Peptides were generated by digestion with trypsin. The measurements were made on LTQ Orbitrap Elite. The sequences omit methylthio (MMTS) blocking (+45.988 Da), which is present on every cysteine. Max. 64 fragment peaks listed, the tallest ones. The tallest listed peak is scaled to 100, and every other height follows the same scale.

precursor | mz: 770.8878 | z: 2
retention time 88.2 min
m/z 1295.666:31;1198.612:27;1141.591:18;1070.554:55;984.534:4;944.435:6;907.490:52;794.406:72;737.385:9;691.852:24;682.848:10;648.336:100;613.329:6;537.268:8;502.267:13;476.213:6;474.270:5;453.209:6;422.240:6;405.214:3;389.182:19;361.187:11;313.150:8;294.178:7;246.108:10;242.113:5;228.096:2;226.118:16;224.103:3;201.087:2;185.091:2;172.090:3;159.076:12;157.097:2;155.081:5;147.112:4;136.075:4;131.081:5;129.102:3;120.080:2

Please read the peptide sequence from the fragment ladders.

The precursor at m/z 770.8878, charge 2+, has a neutral mass of 1539.761 Da.

y ladder (C-terminus first), start = water + proton (19.018):
y1 147.112: +128.094 = K
y3 422.240: +275.128 = a gap consistent with F + Q, or K + M(+15.99)
y4 537.268: +115.028 = D
y6 737.385: +200.117 = a gap consistent with L/I + S, or T + V
y7 794.406: +57.021 = G
y8 907.490: +113.084 = L/I
y9 1070.554: +163.064 = Y
y10 1141.591: +71.037 = A
y11 1198.612: +57.021 = G
y12 1295.666: +97.054 = P
Taking the last y ion from MH+ leaves 245.10 = a gap consistent with M + N

Starting from a proton (1.007), the b series reads from the N-terminus:
b2 159.076: +158.069 = a gap consistent with A + S, or G + T
b3 246.108: +87.032 = S

These steps get as far as [gap 158.069]SPGAYLG[gap 200.117]D[gap 275.128]K, leaving the gaps open. Mass does not tell L from I, so L stands for either.

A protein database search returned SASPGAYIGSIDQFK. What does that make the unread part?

The gap of 158.069 is SA, calculated 158.069.
The gap of 200.117 is SI, calculated 200.116.
The gap of 275.128 is QF, calculated 275.127.
The peptide's calculated mass is 1539.757 Da.

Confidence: firm, 99%
Peaks accounted for: imm. F 120.080 | y1-H2O 129.102 | a2 131.081 | imm. Y 136.075 | y1 147.112 | internal PG 155.081 | internal SP-CO 157.097 | b2 159.076 | internal SP 185.091 | internal SPG-H2O 224.103 | internal PGA 226.118 | b3-H2O 228.096 | internal SPG 242.113 | b3 246.108 | internal ASPG 313.150 | internal PGAY 389.182 | y3-NH3 405.214 | y3 422.240 | b6-H2O 453.209 | internal PGAYI 502.267 | y4 537.268 | y12²⁺ 648.336 | y13-H2O²⁺ 682.848 | y13²⁺ 691.852 | y6 737.385 | y7 794.406 | y8 907.490 | y9 1070.554 | y10 1141.591 | y11 1198.612 | y12 1295.666